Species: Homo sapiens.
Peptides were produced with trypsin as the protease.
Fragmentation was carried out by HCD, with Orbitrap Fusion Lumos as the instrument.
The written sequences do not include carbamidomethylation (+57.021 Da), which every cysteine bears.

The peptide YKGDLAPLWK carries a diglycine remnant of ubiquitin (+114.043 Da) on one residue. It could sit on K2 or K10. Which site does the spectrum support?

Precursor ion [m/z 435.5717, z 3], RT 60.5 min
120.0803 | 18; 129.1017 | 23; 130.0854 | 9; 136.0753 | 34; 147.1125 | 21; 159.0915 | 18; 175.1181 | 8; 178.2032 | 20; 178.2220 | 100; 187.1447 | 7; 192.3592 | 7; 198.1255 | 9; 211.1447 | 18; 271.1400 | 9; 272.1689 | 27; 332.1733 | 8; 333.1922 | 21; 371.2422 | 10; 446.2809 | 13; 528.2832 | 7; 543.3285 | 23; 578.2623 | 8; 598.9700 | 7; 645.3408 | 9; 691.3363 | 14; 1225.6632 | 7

For y4++ at 272.1689, y2 at 333.1922 and y4 at 543.3285, K2 gives a match and placement on K10 gives none. YK(gg)GDLAPLWK, modified at K2.

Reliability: confident, 99%
Peak annotations:
y1	147.1125
y2	333.1922
y3	446.2809
y4	543.3285
y4++	272.1689
b4	578.2623
b5	691.3363
y1-H2O	129.1017
y1-NH3	130.0854
PL internal	211.1447
imm. Y	136.0753
imm. W	159.0915